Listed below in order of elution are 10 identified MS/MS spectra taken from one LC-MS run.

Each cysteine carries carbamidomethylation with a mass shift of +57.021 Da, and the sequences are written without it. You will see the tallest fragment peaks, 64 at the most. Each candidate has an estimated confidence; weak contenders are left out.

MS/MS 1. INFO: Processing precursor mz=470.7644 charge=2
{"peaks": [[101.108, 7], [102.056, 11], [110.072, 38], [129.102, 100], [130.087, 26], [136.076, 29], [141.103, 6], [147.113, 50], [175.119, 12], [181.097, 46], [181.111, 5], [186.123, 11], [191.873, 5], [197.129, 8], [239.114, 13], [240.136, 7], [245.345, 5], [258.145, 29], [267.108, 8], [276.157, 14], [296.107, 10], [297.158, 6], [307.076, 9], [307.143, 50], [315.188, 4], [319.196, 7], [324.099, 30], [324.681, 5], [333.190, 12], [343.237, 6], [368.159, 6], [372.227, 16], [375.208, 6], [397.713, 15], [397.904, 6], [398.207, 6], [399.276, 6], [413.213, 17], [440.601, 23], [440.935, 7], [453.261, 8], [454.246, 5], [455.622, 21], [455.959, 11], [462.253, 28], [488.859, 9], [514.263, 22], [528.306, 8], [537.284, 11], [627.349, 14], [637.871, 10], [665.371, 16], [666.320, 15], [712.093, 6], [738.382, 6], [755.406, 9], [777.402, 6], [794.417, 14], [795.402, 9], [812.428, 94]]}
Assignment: KGQLTHEK - firm
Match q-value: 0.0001 | Order not fixed by the main ion series: none
What each peak is:
101.108 → a1
102.056 → immonium E
110.072 → immonium H
129.102 → y1-H2O
130.087 → y1-NH3
147.113 → y1
186.123 → b2
239.114 → int TH
258.145 → y2-H2O
267.108 → int HE
276.157 → y2
297.158 → b3-NH3
324.681 → b6-NH3++
333.190 → b6++
368.159 → int THE
397.713 → b7++
398.207 → y7-NH3++
413.213 → y3
462.253 → p-NH3++
514.263 → y4
528.306 → b5
627.349 → y5
665.371 → b6
738.382 → y6-NH3
755.406 → y6
777.402 → b7-NH3
794.417 → b7
795.402 → y7-NH3
812.428 → y7

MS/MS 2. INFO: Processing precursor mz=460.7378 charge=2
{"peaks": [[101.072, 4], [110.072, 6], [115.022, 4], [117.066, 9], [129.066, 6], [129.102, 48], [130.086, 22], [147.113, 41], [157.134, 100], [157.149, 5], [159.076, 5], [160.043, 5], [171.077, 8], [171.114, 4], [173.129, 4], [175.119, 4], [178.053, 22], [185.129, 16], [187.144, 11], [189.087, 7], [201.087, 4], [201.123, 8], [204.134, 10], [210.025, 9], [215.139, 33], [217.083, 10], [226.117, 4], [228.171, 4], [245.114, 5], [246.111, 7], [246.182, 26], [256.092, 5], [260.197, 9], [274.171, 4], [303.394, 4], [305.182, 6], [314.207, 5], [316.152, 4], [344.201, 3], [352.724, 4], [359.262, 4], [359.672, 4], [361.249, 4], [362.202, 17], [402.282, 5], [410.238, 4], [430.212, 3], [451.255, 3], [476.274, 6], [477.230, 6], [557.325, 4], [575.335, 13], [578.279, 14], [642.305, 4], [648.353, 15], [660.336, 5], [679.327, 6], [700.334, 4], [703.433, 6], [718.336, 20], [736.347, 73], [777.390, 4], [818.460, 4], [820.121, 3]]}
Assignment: AIGTTDGTGK - firm
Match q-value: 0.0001 | Order not fixed by the main ion series: A1-I2
What each peak is:
129.102 → y1-H2O
130.086 → y1-NH3
147.113 → y1
157.134 → a2
159.076 → int GT
171.114 → int IG
185.129 → b2
189.087 → int TD-CO
204.134 → y2
217.083 → int TD
305.182 → y3
359.672 → y8-H2O++
362.202 → y4
477.230 → y5
578.279 → y6
679.327 → y7
718.336 → y8-H2O
736.347 → y8

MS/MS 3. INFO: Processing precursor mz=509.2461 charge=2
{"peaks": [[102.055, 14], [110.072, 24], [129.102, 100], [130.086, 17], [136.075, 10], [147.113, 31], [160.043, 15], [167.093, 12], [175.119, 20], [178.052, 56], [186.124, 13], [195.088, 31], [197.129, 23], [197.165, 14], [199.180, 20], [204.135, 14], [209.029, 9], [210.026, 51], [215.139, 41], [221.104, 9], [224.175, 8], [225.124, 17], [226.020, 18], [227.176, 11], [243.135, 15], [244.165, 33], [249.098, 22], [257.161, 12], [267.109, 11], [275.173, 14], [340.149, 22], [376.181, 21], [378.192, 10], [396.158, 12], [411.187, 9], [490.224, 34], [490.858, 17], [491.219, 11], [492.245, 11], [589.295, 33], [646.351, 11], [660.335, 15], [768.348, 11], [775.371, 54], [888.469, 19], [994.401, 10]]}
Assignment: ELDAVNGDGK - firm
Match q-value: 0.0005 | Order not fixed by the main ion series: E1-L2, G7-D8
What each peak is:
102.055 → a1
129.102 → y1-H2O
130.086 → y1-NH3
147.113 → y1
186.124 → y2-H2O
204.135 → y2
215.139 → a2
225.124 → b2-H2O
243.135 → b2
340.149 → b3-H2O
376.181 → y4
411.187 → b4-H2O
490.224 → y5
589.295 → y6
660.335 → y7
775.371 → y8

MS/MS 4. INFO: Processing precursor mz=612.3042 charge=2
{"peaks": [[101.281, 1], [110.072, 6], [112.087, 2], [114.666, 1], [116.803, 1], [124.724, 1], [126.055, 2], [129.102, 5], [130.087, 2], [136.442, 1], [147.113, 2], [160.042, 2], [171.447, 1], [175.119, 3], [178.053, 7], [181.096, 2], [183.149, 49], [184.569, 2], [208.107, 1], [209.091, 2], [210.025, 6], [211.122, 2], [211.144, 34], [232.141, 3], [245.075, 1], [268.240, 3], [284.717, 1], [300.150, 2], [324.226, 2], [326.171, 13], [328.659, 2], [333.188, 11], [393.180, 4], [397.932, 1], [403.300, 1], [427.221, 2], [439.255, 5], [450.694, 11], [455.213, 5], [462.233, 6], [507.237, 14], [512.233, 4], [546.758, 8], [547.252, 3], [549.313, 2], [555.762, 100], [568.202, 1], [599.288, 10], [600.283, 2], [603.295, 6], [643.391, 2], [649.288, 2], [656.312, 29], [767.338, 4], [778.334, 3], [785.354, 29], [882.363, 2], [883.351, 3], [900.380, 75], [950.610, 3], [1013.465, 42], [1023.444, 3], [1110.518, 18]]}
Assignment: LPIDEGHETGR - firm
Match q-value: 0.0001 | Order not fixed by the main ion series: none
What each peak is:
110.072 → immonium H
112.087 → immonium R-NH3
175.119 → y1
183.149 → a2
211.144 → b2
232.141 → y2
245.075 → int DE
300.150 → y5++
324.226 → b3
326.171 → int PID
328.659 → y6++
333.188 → y3
393.180 → y7++
439.255 → b4
450.694 → y8++
455.213 → int PIDE
462.233 → y4
507.237 → y9++
512.233 → int PIDEG
546.758 → y10-H2O++
547.252 → y10-NH3++
555.762 → y10++
599.288 → y5
603.295 → p-H2O++
656.312 → y6
767.338 → y7-H2O
785.354 → y7
882.363 → y8-H2O
883.351 → y8-NH3
900.380 → y8
1013.465 → y9
1110.518 → y10

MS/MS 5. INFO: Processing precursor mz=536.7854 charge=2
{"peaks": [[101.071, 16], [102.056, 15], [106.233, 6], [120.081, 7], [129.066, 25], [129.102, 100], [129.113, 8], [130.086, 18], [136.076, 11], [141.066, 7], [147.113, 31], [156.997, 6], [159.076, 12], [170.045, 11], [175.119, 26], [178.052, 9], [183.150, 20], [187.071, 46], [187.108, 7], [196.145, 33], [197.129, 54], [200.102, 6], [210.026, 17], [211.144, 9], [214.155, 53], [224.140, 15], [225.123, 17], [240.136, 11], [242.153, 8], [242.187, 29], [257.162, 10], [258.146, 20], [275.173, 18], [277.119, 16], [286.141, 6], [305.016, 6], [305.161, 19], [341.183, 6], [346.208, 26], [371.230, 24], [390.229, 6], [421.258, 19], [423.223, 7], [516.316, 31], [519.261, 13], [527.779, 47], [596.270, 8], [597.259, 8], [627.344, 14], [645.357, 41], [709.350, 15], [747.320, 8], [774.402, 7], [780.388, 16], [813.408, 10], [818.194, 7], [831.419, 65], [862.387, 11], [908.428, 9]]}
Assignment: QIGEEGLAQK - firm
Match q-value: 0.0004 | Order not fixed by the main ion series: Q1-I2, G6-L7
What each peak is:
101.071 → a1
102.056 → immonium E
129.102 → y1-H2O
130.086 → y1-NH3
147.113 → y1
159.076 → int GE-CO
187.071 → int GE
200.102 → int AQ
214.155 → a2
224.140 → b2-H2O
225.123 → b2-NH3
242.153 → b2
257.162 → y2-H2O
258.146 → y2-NH3
275.173 → y2
346.208 → y3
516.316 → y5
527.779 → p-H2O++
596.270 → b6-H2O
597.259 → b6-NH3
627.344 → y6-H2O
645.357 → y6
709.350 → b7-H2O
774.402 → y7
780.388 → b8-H2O
813.408 → y8-H2O
831.419 → y8

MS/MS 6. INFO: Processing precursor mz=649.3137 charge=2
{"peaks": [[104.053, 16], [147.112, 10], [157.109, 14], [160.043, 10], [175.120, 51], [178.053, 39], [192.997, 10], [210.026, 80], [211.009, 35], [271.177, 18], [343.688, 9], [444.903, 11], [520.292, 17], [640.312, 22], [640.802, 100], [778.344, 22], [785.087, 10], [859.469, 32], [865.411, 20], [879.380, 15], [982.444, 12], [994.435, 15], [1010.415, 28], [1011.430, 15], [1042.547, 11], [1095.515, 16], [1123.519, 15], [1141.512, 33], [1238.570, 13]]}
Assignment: RFESEETMIR - firm
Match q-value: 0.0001 | Order not fixed by the main ion series: S4-E6
What each peak is:
104.053 → immonium M
157.109 → y1-H2O
175.120 → y1
271.177 → y2-NH3
520.292 → y4
640.312 → p-H2O++
640.802 → p-NH3++
778.344 → b6
865.411 → y7
879.380 → b7
994.435 → y8
1010.415 → b8
1095.515 → a9
1123.519 → b9
1141.512 → y9

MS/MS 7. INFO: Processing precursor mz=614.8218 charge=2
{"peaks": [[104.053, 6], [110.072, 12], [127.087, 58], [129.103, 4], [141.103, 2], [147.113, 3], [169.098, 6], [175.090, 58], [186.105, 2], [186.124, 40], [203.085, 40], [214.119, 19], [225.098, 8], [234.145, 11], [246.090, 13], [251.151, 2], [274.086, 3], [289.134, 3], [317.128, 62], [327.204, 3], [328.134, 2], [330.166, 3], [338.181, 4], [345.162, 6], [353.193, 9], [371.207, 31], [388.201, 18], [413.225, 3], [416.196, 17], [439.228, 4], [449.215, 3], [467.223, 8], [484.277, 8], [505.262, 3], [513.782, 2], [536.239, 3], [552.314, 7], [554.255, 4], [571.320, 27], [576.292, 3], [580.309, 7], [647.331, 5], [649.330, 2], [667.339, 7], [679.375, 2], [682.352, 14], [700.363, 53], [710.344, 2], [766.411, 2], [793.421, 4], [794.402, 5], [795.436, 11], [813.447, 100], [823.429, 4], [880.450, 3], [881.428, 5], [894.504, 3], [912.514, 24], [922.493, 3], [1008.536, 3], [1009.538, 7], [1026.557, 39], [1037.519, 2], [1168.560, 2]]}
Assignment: AMNVIESLHSK - firm
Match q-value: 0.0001 | Order not fixed by the main ion series: A1-M2, S7-L8
What each peak is:
104.053 → immonium M
110.072 → immonium H
129.103 → y1-H2O
147.113 → y1
175.090 → a2
186.124 → int NV-CO
203.085 → b2
214.119 → int NV
225.098 → int HS
234.145 → y2
246.090 → int MN
251.151 → int LH
289.134 → a3
317.128 → b3
327.204 → int NVI
330.166 → int IES
338.181 → int SLH
345.162 → int MNV
353.193 → y3-H2O
371.207 → y3
388.201 → a4
416.196 → b4
467.223 → int ESLH
513.782 → y9++
571.320 → y5
682.352 → y6-H2O
700.363 → y6
795.436 → y7-H2O
813.447 → y7
894.504 → y8-H2O
912.514 → y8
1009.538 → y9-NH3
1026.557 → y9

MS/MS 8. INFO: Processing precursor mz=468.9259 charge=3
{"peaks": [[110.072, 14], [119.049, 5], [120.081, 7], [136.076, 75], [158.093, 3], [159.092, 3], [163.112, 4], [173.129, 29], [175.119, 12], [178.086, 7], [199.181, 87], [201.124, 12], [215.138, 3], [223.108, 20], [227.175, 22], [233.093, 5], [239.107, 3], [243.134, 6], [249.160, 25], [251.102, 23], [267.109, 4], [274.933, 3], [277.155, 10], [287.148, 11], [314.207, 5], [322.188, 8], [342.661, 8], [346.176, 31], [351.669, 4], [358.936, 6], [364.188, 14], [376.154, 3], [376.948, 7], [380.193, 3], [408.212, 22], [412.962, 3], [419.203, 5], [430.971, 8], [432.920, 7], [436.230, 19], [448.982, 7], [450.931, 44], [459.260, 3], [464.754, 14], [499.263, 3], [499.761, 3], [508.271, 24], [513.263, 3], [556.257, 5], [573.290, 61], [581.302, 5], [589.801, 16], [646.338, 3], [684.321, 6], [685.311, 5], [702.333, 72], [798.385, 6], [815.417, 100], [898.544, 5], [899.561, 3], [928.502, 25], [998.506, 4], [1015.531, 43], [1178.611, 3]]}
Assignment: ILYSILEHNFR - firm
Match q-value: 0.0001 | Order not fixed by the main ion series: none
What each peak is:
110.072 → immonium H
120.081 → immonium F
136.076 → immonium Y
158.093 → y1-NH3
173.129 → int SI-CO
175.119 → y1
199.181 → a2
201.124 → int SI
215.138 → int LE-CO
223.108 → int YS-CO
227.175 → b2
233.093 → int YS-H2O
243.134 → int LE
249.160 → int LY-CO
251.102 → int YS
267.109 → int EH
277.155 → int LY
287.148 → y4++
314.207 → int SIL
322.188 → y2
342.661 → y5-H2O++
346.176 → int LYS-H2O
351.669 → y5++
364.188 → int LYS
380.193 → int LEH
408.212 → y6++
419.203 → y3-NH3
436.230 → y3
459.260 → b4-H2O
464.754 → y7++
499.263 → y8-H2O++
499.761 → y8-NH3++
508.271 → y8++
556.257 → y4-NH3
573.290 → y4
589.801 → y9++
646.338 → y10++
684.321 → y5-H2O
685.311 → y5-NH3
702.333 → y5
798.385 → y6-NH3
815.417 → y6
928.502 → y7
998.506 → y8-NH3
1015.531 → y8

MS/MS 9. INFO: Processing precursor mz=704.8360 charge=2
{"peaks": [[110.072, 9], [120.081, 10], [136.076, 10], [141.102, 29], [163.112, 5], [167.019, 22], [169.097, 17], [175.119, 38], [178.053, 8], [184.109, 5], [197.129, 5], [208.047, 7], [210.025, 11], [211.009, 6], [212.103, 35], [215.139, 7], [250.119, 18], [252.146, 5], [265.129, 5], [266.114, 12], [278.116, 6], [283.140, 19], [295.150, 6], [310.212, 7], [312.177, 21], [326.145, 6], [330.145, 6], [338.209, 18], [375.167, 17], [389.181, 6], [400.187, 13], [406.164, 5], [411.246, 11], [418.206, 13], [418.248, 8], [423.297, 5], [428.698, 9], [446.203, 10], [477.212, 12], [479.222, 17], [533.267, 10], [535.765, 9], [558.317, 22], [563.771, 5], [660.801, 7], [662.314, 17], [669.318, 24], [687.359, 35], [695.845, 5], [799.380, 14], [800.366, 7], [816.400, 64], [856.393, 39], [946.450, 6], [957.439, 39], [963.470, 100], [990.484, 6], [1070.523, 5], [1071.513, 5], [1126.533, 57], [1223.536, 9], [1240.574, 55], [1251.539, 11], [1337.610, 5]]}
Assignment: APNYFEEFVHR - firm
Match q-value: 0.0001 | Order not fixed by the main ion series: none
What each peak is:
110.072 → immonium H
120.081 → immonium F
136.076 → immonium Y
141.102 → a2
169.097 → b2
175.119 → y1
184.109 → int PN-CO
212.103 → int PN
250.119 → int NY-CO
265.129 → b3-H2O
266.114 → b3-NH3
278.116 → int NY
283.140 → b3
295.150 → y2-NH3
312.177 → y2
375.167 → int PNY
400.187 → y6-NH3++
406.164 → int FEE
411.246 → y3
418.206 → a4
446.203 → b4
558.317 → y4
563.771 → y8++
660.801 → y10-NH3++
669.318 → y10++
687.359 → y5
799.380 → y6-NH3
816.400 → y6
946.450 → y7-NH3
963.470 → y7
1126.533 → y8
1223.536 → y9-NH3
1240.574 → y9

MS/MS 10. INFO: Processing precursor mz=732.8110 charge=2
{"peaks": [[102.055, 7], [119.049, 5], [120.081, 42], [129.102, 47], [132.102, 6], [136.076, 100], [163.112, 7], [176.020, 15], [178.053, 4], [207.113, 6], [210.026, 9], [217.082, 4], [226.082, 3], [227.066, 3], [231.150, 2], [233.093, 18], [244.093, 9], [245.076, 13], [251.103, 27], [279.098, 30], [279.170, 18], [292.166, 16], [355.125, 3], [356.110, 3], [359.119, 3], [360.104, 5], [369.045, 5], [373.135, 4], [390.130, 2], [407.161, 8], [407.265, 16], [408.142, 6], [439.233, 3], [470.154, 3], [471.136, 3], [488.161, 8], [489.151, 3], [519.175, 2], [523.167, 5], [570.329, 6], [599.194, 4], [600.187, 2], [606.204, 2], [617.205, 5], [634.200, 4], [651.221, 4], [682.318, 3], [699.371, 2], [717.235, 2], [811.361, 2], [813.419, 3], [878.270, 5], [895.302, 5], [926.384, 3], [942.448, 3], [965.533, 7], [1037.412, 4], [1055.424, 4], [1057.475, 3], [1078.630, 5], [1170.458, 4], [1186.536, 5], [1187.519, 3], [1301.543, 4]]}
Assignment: YDEDENEYKFL - firm
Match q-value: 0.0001 | Order not fixed by the main ion series: none
What each peak is:
102.055 → immonium E
120.081 → immonium F
132.102 → y1
136.076 → immonium Y
217.082 → int DE-CO
226.082 → int EN-H2O
227.066 → int DE-H2O
244.093 → int EN
245.076 → int DE
251.103 → a2
279.098 → b2
279.170 → y2
292.166 → int YK
355.125 → int ENE-H2O
359.119 → int DEN
360.104 → int DED
373.135 → int ENE
390.130 → b3-H2O
407.265 → y3
408.142 → b3
439.233 → int YKF
488.161 → int EDEN
523.167 → b4
570.329 → y4
634.200 → b5-H2O
699.371 → y5
813.419 → y6
878.270 → b7-NH3
895.302 → b7
942.448 → y7
1057.475 → y8
1186.536 → y9
1301.543 → y10

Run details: The protein sample was treated with trypsin for digestion. MS instrument: Q Exactive | fragmentation: HCD.